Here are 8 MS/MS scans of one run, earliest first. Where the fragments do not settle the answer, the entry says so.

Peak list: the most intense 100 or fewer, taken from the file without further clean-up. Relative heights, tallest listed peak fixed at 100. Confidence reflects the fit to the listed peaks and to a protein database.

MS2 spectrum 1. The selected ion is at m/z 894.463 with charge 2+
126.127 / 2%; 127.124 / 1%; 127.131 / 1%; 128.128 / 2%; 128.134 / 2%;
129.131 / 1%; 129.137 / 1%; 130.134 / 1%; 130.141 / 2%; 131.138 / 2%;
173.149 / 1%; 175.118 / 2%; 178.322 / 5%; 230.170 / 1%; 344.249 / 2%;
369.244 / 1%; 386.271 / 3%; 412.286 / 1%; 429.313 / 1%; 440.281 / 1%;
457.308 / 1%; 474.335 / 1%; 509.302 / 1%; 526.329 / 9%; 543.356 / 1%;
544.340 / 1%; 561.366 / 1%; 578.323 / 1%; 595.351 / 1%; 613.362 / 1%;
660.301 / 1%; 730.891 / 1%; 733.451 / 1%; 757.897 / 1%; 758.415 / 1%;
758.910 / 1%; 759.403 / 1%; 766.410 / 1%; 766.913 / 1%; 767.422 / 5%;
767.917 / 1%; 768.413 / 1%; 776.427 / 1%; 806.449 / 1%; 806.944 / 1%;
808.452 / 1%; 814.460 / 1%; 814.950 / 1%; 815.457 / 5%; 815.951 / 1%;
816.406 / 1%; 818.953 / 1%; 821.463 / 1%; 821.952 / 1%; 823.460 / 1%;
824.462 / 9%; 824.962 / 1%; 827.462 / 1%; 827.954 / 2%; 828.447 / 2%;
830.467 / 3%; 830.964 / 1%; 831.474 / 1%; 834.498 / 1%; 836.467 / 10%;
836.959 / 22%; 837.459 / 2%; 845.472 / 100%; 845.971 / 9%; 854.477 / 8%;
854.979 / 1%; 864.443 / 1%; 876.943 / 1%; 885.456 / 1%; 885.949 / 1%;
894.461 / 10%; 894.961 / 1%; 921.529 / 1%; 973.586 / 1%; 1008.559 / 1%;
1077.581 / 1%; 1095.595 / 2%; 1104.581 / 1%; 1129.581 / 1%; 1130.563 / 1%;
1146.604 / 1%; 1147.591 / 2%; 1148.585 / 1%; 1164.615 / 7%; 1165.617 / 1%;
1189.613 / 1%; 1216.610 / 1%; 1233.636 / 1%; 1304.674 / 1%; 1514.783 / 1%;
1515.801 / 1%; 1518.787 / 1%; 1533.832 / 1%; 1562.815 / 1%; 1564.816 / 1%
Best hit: [TMT6plex]-RASC[Methylthio]SSSTGGSK[TMT6plex]R 0.90
Mods: a TMT 6/10/11-plex tag on the N-terminus, methylthio (MMTS) blocking on C4 and a TMT 6/10/11-plex tag on K12
Formula: C64[13C]8H128N22[15N]2O24S2
Backbone bonds with an ion: 9 of 12
Precursor neutral mass: 1786.911 Da
Order not fixed by the main ion series: G9-K12
Identified fragments:
894.461 prec++
526.329 b_3-H2O
386.271 b_1
126.127 reporter ion
130.141 reporter ion
131.138 reporter ion
175.118 y_1
128.128 reporter ion
1095.595 y_9
128.134 reporter ion
129.137 reporter ion
129.131 reporter ion
127.131 reporter ion
130.134 reporter ion
230.170 intact tag
457.308 b_2
127.124 reporter ion
885.456 prec-H2O++
894.961 prec++ isotope
1008.559 y_8
834.498 y_6
544.340 b_3
733.451 y_5
440.281 b_2-NH3
921.529 y_7
429.313 a_2
1077.581 y_9-H2O

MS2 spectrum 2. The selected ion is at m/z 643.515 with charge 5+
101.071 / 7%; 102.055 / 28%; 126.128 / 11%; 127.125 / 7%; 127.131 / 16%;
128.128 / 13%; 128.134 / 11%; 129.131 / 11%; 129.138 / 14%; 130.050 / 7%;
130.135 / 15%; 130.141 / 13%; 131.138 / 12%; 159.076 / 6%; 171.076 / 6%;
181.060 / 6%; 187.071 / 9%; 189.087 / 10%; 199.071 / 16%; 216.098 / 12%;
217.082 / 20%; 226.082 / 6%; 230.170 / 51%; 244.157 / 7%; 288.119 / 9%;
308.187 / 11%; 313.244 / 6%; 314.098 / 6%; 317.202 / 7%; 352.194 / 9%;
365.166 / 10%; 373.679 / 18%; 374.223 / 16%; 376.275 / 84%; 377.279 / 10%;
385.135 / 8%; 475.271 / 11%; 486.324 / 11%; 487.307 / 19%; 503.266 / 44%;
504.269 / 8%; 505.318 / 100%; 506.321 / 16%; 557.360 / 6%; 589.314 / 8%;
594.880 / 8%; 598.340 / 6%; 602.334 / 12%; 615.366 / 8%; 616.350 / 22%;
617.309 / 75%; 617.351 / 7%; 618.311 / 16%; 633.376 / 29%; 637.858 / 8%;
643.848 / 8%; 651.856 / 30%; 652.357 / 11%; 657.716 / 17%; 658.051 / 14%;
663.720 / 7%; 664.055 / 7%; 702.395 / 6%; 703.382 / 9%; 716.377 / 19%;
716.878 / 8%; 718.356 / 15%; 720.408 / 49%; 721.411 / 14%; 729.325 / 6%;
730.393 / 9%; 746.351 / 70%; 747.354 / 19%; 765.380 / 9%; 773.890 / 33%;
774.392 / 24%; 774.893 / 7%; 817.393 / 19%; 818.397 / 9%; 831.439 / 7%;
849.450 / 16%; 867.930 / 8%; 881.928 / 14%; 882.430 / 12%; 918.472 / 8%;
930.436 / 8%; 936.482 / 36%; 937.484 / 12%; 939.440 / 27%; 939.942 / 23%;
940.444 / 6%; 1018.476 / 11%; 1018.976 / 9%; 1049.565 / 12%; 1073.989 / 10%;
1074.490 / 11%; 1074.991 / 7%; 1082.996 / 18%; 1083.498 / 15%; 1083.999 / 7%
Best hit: [TMT6plex]-SGENEAQK[TMT6plex]EDSEDTGELSESQEK[TMT6plex] 0.99
Mods: a TMT 6/10/11-plex tag on the N-terminus, a TMT 6/10/11-plex tag on K8 and a TMT 6/10/11-plex tag on K23
Formula: C122[13C]12H216N31[15N]3O56
Backbone bonds with an ion: 19 of 22
Precursor neutral mass: 3212.539 Da
Order not fixed by the main ion series: Q7-K8, S11-E12, T14-G15
Identified fragments:
505.318 y_2
376.275 y_1
617.309 b_4
746.351 b_5
230.170 intact tag
720.408 y_4
503.266 b_3
936.482 y_6
773.890 b_10++
651.856 b_8++
633.376 y_3
102.055 Imm-E
939.440 b_13++
774.392 b_10++ isotope
939.942 b_13++ isotope
616.350 y_3-NH3
217.082 int(SE)
817.393 b_6
747.354 b_5 isotope
716.377 b_9++
487.307 y_2-H2O
1082.996 b_16++
506.321 y_2 isotope
127.131 reporter ion
374.223 b_2
618.311 b_4 isotope
199.071 int(SE-H2O)
849.450 y_5
1083.498 b_16++ isotope
718.356 a_5
130.135 reporter ion
129.138 reporter ion
721.411 y_4 isotope
881.928 b_12++
130.141 reporter ion
128.128 reporter ion
131.138 reporter ion
602.334 int(K[TMT6plex]ED)
882.430 b_12++ isotope
216.098 int(SQ)
937.484 y_6 isotope
1049.565 y_7
126.128 reporter ion
1018.476 b_15++
308.187 y_3-H2O++
128.134 reporter ion
129.131 reporter ion
475.271 a_3
652.357 b_8++ isotope
1074.490 b_16-H2O++ isotope
486.324 int(QK[TMT6plex])
377.279 y_1 isotope
1073.989 b_16-H2O++
189.087 int(SE-CO)
730.393 int(QK[TMT6plex]ED)
352.194 y_4-NH3++
818.397 b_6 isotope
187.071 int(GE)
288.119 int(TGE)
703.382 y_4-NH3
1018.976 b_15++ isotope
765.380 b_10-NH3++
930.436 b_13-H2O++
504.269 b_3 isotope
589.314 a_4
716.878 b_9++ isotope
615.366 y_3-H2O
918.472 y_6-H2O
831.439 y_5-H2O
1083.999 b_16++ 2nd isotope
1074.991 b_16-H2O++ 2nd isotope
317.202 b_1
127.125 reporter ion
101.071 Imm-Q
244.157 y_2-H2O++
774.893 b_10++ 2nd isotope
617.351 y_3-NH3 isotope
729.325 b_5-NH3
940.444 b_13++ 2nd isotope
159.076 int(TG)
702.395 y_4-H2O
557.360 int(AQK[TMT6plex])

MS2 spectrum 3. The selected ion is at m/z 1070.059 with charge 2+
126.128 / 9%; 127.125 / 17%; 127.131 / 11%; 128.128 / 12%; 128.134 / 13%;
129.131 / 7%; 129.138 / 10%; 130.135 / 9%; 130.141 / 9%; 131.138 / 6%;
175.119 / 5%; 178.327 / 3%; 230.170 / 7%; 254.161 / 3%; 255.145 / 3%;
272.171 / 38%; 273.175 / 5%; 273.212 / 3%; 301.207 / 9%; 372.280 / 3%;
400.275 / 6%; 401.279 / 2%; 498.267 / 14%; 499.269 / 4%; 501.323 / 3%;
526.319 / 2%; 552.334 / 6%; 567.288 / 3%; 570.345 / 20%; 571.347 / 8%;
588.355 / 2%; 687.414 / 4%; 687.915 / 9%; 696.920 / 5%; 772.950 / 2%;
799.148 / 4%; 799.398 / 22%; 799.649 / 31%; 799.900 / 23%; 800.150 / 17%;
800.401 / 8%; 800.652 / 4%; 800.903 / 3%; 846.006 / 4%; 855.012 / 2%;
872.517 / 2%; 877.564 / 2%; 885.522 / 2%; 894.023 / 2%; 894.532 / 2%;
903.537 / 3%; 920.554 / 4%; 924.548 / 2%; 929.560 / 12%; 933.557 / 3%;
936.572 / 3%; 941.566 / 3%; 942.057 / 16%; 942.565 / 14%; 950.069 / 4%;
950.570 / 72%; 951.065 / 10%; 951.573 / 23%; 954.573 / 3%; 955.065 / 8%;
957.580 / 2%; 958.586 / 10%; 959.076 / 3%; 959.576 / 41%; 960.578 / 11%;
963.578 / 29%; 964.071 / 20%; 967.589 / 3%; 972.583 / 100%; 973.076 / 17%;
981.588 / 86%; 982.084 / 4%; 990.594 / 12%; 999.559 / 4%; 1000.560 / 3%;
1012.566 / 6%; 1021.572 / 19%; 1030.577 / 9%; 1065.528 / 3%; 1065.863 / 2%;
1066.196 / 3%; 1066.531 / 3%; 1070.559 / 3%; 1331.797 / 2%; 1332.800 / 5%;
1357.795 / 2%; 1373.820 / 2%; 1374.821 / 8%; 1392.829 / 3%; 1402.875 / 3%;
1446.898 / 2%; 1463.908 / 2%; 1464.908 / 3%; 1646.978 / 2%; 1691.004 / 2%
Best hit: [TMT6plex]-AVTS[Phospho]PPRVK[TMT6plex]S[Phospho]PEPR 0.99
Mods: a TMT 6/10/11-plex tag on the N-terminus, phosphorylation on S4, a TMT 6/10/11-plex tag on K9 and phosphorylation on S10
Formula: C82[13C]8H155N23[15N]2O30P2
Backbone bonds with an ion: 6 of 13
Precursor neutral mass: 2138.103 Da
Order not fixed by the main ion series: S4-S10, P11-E12
Identified fragments:
272.171 y_2
570.345 b_4-H3PO4
127.125 reporter ion
498.267 y_4
128.134 reporter ion
128.128 reporter ion
127.131 reporter ion
129.138 reporter ion
301.207 b_1
130.135 reporter ion
130.141 reporter ion
126.128 reporter ion
571.347 b_4-H3PO4 isotope
129.131 reporter ion
230.170 intact tag
400.275 b_2
131.138 reporter ion
273.175 y_2 isotope
175.119 y_1
499.269 y_4 isotope
687.414 y_10-H3PO4++
920.554 b_7-H3PO4
501.323 b_3
273.212 a_1
254.161 y_2-H2O
255.145 y_2-NH3
372.280 a_2
567.288 y_5-H3PO4
1373.820 y_10-H3PO4
924.548 y_6-H3PO4
401.279 b_2 isotope

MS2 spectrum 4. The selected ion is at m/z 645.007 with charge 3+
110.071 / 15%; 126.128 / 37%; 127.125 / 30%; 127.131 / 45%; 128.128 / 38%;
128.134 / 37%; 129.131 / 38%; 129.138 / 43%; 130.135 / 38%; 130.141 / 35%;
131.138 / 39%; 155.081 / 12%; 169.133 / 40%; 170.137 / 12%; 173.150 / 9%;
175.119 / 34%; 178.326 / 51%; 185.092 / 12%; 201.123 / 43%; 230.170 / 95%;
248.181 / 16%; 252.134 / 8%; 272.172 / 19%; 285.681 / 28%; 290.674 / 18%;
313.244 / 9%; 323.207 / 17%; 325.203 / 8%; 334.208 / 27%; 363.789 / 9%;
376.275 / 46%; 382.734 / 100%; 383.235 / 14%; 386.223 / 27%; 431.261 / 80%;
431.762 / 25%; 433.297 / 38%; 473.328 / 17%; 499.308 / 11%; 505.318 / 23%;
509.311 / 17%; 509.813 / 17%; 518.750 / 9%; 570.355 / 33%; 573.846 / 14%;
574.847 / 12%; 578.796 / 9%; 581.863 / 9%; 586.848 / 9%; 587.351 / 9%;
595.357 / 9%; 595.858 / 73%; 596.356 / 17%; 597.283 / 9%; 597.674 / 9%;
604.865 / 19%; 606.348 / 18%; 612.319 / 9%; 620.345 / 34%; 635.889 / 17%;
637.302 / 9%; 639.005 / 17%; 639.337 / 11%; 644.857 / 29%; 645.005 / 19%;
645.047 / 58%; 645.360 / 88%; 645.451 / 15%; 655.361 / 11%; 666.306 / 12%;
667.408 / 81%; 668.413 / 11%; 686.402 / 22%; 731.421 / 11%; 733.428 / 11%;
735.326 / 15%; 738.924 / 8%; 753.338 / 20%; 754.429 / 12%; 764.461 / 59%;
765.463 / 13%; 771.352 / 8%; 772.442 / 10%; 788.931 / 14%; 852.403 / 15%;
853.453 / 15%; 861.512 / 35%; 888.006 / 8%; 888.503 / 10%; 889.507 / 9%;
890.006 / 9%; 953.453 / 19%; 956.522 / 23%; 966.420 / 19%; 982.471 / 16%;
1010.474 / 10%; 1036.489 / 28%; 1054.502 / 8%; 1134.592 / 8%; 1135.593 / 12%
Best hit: [TMT6plex]-TS[Phospho]VSSVTTPPPHGK[TMT6plex] 0.45 or [TMT6plex]-T[Phospho]SVSSVTTPPPHGK[TMT6plex] 0.45
Precursor neutral mass: 1931.999 Da
Identified fragments (top candidate):
382.734 y_5++
230.170 intact tag
667.408 y_4
431.261 y_6++
764.461 y_5
376.275 y_1
127.131 reporter ion
129.138 reporter ion
131.138 reporter ion
129.131 reporter ion
130.135 reporter ion
128.128 reporter ion
433.297 y_2
126.128 reporter ion
128.134 reporter ion
130.141 reporter ion
861.512 y_6
570.355 y_3
127.125 reporter ion
285.681 y_3++
334.208 y_4++
431.762 y_6++ isotope
753.338 b_5-H2O
953.453 b_7-H2O
639.005 prec-H2O+++
110.071 Imm-H
852.403 b_6-H2O
383.235 y_5++ isotope
765.463 y_5 isotope
666.306 b_4-H2O
499.308 b_3-H3PO4
639.337 prec-H2O+++ isotope
668.413 y_4 isotope
772.442 b_6-H3PO4
597.283 b_3
771.352 b_5
1054.502 b_8-H2O

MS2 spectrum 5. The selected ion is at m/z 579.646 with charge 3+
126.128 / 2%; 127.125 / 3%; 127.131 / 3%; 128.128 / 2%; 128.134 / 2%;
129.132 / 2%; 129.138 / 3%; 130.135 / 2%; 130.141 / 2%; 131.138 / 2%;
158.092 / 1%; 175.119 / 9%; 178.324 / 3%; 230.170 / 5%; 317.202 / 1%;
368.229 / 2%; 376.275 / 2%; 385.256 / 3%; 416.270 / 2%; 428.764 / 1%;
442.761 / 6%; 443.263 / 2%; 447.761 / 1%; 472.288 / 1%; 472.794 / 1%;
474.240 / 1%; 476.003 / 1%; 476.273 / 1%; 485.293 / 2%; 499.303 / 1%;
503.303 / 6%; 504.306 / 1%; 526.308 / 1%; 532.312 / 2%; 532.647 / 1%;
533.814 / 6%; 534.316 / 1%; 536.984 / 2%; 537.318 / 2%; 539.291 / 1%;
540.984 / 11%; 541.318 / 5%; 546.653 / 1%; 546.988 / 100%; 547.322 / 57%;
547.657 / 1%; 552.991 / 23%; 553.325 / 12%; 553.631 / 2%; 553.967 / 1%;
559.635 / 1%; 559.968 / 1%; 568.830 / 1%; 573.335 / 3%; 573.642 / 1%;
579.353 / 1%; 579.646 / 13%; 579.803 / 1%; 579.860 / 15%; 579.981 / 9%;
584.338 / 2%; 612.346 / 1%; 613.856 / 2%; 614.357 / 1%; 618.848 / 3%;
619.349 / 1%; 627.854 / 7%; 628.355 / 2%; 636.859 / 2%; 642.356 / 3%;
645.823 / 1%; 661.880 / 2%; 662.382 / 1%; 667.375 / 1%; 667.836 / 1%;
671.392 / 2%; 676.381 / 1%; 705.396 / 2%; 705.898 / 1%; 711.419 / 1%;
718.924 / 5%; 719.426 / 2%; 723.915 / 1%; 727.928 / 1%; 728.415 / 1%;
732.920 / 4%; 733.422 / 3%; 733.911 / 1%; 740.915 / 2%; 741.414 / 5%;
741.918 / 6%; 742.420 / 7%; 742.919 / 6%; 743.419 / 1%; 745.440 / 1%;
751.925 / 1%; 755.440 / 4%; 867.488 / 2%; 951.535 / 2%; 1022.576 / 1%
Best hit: [TMT6plex]-SVSPAGRIS[Phospho]TSPIR 0.98
Mods: a TMT 6/10/11-plex tag on the N-terminus and phosphorylation on S9
Formula: C68[13C]4H127N21[15N]O25P
Backbone bonds with an ion: 11 of 13
Precursor neutral mass: 1735.916 Da
Order not fixed by the main ion series: P4-A5, P12-I13
Identified fragments:
546.988 prec-H3PO4+++
547.322 prec-H3PO4+++ isotope
579.646 prec+++
175.119 y_1
579.981 prec+++ isotope
627.854 b_11-H3PO4++
533.814 b_9-H3PO4++
442.761 b_7++
503.303 b_3
230.170 intact tag
732.920 b_13-H3PO4++
755.440 y_7-H3PO4
127.125 reporter ion
573.335 y_5
127.131 reporter ion
385.256 y_3
129.138 reporter ion
733.422 b_13-H3PO4++ isotope
642.356 y_6-H3PO4
628.355 b_11-H3PO4++ isotope
128.134 reporter ion
671.392 b_5
130.141 reporter ion
128.128 reporter ion
126.128 reporter ion
867.488 b_7-NH3
130.135 reporter ion
129.132 reporter ion
416.270 b_2
661.880 y_13-H3PO4++
443.263 b_7++ isotope
485.293 b_3-H2O
584.338 b_10-H3PO4++
368.229 y_3-NH3
131.138 reporter ion
612.346 y_12-H3PO4++
573.642 prec-H2O+++
317.202 b_1
472.288 y_4
534.316 b_9-H3PO4++ isotope
667.836 b_11-H2O++
547.657 prec-H3PO4+++ 2nd isotope
728.415 b_6
568.830 y_11-H3PO4++
504.306 b_3 isotope
158.092 y_1-NH3
676.381 b_12-H3PO4++
499.303 b_8++
662.382 y_13-H3PO4++ isotope

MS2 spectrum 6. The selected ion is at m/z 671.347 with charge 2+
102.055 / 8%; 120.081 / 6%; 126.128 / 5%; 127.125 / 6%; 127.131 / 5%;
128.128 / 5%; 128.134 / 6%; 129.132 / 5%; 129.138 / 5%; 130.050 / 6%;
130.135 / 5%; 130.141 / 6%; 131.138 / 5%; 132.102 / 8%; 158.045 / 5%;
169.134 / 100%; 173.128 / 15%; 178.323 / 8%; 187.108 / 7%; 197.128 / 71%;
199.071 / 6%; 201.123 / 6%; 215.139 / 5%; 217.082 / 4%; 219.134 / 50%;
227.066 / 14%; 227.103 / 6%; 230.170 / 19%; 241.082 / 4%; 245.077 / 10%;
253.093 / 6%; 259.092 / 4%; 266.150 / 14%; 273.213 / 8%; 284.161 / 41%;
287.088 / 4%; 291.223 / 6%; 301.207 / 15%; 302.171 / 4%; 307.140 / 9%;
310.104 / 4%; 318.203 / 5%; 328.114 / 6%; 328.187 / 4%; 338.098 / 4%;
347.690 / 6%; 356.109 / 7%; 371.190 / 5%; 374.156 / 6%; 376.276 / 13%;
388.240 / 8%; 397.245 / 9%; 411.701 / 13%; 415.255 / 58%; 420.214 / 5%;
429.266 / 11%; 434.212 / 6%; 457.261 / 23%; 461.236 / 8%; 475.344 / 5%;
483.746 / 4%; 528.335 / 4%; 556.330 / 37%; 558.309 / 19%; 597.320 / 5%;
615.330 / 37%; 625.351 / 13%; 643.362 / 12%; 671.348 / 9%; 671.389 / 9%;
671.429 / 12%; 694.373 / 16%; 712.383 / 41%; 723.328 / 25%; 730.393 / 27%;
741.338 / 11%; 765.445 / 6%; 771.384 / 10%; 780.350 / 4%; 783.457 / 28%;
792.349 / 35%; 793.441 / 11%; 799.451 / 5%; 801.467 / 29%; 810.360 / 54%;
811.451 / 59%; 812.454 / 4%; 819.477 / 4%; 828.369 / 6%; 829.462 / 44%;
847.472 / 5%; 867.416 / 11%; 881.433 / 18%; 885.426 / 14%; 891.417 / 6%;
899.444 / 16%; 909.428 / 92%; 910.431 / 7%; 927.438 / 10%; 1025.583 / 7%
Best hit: [TMT6plex]-ASS[Phospho]VSSVPVSI 0.98
Mods: a TMT 6/10/11-plex tag on the N-terminus and phosphorylation on S3
Formula: C52[13C]4H98N12[15N]O22P
Backbone bonds with an ion: 8 of 10
Precursor neutral mass: 1340.679 Da
Order not fixed by the main ion series: S3-S5
Identified fragments:
909.428 b_7-H2O
415.255 y_4
810.360 b_6-H2O
219.134 y_2
829.462 b_7-H3PO4
284.161 int(SVP)
556.330 b_4-H3PO4
730.393 b_6-H3PO4
723.328 b_5-H2O
457.261 b_3-H3PO4
230.170 intact tag
899.444 a_7
301.207 b_1
266.150 int(SVP-H2O)
643.362 b_5-H3PO4
741.338 b_5
927.438 b_7
397.245 y_4-H2O
671.348 prec++
273.213 a_1
388.240 b_2
132.102 y_1
1025.583 b_9-H3PO4
910.431 b_7-H2O isotope
130.141 reporter ion
128.134 reporter ion
127.125 reporter ion
201.123 y_2-H2O
828.369 b_6
128.128 reporter ion
130.135 reporter ion
129.138 reporter ion
318.203 y_3
129.132 reporter ion
127.131 reporter ion
131.138 reporter ion
371.190 int(SSVP)
126.128 reporter ion

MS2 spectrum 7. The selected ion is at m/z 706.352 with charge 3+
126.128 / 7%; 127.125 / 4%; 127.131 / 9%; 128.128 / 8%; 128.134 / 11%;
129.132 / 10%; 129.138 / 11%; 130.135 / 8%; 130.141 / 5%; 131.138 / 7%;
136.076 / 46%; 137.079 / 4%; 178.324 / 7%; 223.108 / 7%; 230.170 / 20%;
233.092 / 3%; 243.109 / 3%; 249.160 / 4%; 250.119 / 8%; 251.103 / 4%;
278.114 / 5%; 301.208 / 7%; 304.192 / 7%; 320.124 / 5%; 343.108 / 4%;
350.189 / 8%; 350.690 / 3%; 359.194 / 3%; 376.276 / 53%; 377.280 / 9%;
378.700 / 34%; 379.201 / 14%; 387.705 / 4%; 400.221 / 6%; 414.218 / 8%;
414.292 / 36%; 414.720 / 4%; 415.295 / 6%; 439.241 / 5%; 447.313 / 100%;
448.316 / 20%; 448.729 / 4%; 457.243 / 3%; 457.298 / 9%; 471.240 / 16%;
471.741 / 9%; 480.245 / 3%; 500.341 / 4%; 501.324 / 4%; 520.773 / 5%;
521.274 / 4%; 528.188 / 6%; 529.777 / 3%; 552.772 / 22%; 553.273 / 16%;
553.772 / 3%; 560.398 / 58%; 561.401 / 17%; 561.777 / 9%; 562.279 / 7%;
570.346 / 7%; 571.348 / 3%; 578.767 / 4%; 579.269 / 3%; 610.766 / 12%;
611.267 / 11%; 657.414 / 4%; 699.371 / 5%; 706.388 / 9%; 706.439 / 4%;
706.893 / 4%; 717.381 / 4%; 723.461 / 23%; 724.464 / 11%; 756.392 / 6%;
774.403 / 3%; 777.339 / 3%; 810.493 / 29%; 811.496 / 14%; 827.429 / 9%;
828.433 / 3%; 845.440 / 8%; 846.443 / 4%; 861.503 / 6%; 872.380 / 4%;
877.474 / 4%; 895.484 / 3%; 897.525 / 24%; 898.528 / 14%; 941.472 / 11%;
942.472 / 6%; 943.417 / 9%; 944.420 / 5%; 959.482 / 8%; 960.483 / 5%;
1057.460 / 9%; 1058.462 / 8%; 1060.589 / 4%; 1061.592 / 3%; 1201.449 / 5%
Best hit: [TMT6plex]-ALSS[Phospho]M[Oxidation]GANYSSYLAK[TMT6plex] 0.98
Mods: a TMT 6/10/11-plex tag on the N-terminus, phosphorylation on S4, oxidation on M5 and a TMT 6/10/11-plex tag on K15
Formula: C84[13C]8H148N19[15N]2O31PS
Backbone bonds with an ion: 12 of 14
Precursor neutral mass: 2116.034 Da
Order not fixed by the main ion series: S4-G6
Identified fragments:
447.313 y_2
560.398 y_3
376.276 y_1
136.076 Imm-Y
414.292 b_2
810.493 y_5
897.525 y_6
723.461 y_4
230.170 intact tag
448.316 y_2 isotope
561.401 y_3 isotope
898.528 y_6 isotope
811.496 y_5 isotope
128.134 reporter ion
724.464 y_4 isotope
129.138 reporter ion
129.132 reporter ion
1057.460 b_8
127.131 reporter ion
377.280 y_1 isotope
943.417 b_7
128.128 reporter ion
1058.462 b_8 isotope
959.482 b_8-H3PO4
130.135 reporter ion
250.119 int(NY-CO)
845.440 b_7-H3PO4
570.346 b_4-H3PO4
301.208 b_1
126.128 reporter ion
223.108 int(YS-CO)
131.138 reporter ion
415.295 b_2 isotope
130.141 reporter ion
278.114 int(NY)
960.483 b_8-H3PO4 isotope
944.420 b_7 isotope
1060.589 y_7
127.125 reporter ion
846.443 b_7-H3PO4 isotope
251.103 int(YS)
717.381 b_5-H3PO4
872.380 b_6
137.079 Imm-Y isotope
501.324 b_3
233.092 int(YS-H2O)
774.403 b_6-H3PO4
243.109 int(GAN)
571.348 b_4-H3PO4 isotope
1061.592 y_7 isotope

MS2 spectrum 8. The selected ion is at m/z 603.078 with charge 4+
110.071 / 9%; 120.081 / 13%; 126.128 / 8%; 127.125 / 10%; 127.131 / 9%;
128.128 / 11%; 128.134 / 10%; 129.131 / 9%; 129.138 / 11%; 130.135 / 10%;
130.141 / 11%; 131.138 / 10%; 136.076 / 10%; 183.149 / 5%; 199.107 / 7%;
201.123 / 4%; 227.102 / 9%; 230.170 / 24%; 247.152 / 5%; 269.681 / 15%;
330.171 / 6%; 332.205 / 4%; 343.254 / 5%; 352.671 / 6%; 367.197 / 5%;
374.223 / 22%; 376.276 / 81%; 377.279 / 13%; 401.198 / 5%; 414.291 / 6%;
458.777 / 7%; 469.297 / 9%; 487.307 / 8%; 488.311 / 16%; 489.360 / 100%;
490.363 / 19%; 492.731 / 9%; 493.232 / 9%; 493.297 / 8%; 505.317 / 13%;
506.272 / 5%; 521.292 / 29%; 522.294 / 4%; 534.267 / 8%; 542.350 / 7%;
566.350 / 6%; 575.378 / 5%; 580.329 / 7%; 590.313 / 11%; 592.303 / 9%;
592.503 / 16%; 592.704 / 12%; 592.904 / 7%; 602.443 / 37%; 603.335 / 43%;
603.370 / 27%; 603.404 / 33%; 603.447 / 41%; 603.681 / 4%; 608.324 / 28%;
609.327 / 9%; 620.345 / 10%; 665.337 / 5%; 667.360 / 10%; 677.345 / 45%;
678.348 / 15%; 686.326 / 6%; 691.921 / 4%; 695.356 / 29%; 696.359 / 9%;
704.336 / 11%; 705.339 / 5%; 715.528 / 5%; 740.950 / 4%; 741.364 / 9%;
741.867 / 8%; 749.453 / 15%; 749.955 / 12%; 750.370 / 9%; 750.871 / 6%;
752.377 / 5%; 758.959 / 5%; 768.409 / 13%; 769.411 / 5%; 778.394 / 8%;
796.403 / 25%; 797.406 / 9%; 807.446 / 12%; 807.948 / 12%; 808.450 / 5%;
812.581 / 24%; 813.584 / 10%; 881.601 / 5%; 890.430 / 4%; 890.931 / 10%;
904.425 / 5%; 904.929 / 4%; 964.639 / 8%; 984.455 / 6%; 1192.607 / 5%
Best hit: [TMT6plex]-GSFSSTPELGHTS[Phospho]PLLLK[TMT6plex] 0.95
Mods: a TMT 6/10/11-plex tag on the N-terminus, phosphorylation on S13 and a TMT 6/10/11-plex tag on K18
Formula: C100[13C]8H176N23[15N]2O34P
Backbone bonds with an ion: 12 of 17
Precursor neutral mass: 2408.283 Da
Order not fixed by the main ion series: G1-S2, P7-G10, T12-S13
Identified fragments:
489.360 y_2
376.276 y_1
677.345 b_5-H2O
695.356 b_5
521.292 b_3
608.324 b_4
796.403 b_6
812.581 y_5
230.170 intact tag
374.223 b_2
490.363 y_2 isotope
678.348 b_5-H2O isotope
768.409 a_6
377.279 y_1 isotope
120.081 Imm-F
807.948 y_12++ isotope
807.446 y_12++
590.313 b_4-H2O
128.128 reporter ion
129.138 reporter ion
130.141 reporter ion
127.125 reporter ion
813.584 y_5 isotope
131.138 reporter ion
128.134 reporter ion
130.135 reporter ion
667.360 a_5
750.370 b_13-H3PO4++
129.131 reporter ion
696.359 b_5 isotope
609.327 b_4 isotope
127.131 reporter ion
227.102 int(PE)
797.406 b_6 isotope
110.071 Imm-H
778.394 b_6-H2O
534.267 int(PELGH)
126.128 reporter ion
493.297 a_3
580.329 a_4
199.107 int(TP)
750.871 b_13-H3PO4++ isotope
881.601 y_6-H3PO4
808.450 y_12++ 2nd isotope
715.528 y_4
769.411 a_6 isotope
665.337 b_11++
904.425 b_15++
1192.607 b_10
522.294 b_3 isotope
904.929 b_15++ isotope

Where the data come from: The specimen is from Mus musculus. The sample: strain: C57BL/6J; material: quadriceps muscle; extract: TiO2 phosphopeptide enrichment (acetyl-lysine flow-through); sex: male; mixed groups: young, aged, aged + Corylin, pooled reference. The enzyme used for digestion was trypsin. Instrument used: Orbitrap Fusion Lumos.